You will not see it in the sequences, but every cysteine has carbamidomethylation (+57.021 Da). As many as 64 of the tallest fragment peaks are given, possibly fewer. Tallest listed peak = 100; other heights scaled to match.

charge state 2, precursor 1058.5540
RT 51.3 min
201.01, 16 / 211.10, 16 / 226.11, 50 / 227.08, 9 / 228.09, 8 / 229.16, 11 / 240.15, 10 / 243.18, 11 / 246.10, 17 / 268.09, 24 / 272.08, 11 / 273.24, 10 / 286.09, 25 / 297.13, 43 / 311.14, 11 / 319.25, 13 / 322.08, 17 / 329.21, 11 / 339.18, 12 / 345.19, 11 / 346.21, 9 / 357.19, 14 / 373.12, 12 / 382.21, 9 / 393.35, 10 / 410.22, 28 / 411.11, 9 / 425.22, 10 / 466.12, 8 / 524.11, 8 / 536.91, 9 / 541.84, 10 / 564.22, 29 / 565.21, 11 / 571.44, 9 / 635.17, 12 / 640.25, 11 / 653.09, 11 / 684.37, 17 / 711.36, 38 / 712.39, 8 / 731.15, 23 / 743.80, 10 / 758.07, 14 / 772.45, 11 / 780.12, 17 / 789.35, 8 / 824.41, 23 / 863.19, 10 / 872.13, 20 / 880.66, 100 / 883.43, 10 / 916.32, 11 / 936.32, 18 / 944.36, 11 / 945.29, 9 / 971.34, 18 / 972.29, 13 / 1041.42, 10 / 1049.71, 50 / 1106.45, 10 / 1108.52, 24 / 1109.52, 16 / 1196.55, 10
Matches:
1. EVGAPQAINQHFLFGNFVK (confidence 99%)
Modified residues: none; Explained intensity: 45%; Species: Bacillus subtilis; Measured neutral mass: 2115.093 Da
Marked peaks: 880.66 = y15++; 1049.71 = parent-H2O++; 711.36 = y6; 564.22 = y5 or b6-H2O; 286.09 = b3; 1108.52 = y9; 268.09 = b3-H2O; 824.41 = y7; 971.34 = y8; 246.10 = y2; 211.10 = b2-H2O; 1109.52 = y9 M+1; 201.01 = a2; 357.19 = b4; 972.29 = y8 M+1; 635.17 = b7-H2O; 339.18 = b4-H2O; 329.21 = a4; 229.16 = b2 or y2-NH3; 712.39 = y6 M+1

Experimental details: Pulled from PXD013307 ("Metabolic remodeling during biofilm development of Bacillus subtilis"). Organism(s): Bacillus subtilis subsp. subtilis NCIB 3610 = ATCC 6051 = DSM 10. Recorded for this sample: strain: NCIB 3610; material: pellicle biofilm cells; time: 28 h. Proteins were subjected to digestion with trypsin. Fragmentation was carried out by HCD. Expect fragment mass errors of up to 0.5 m/z.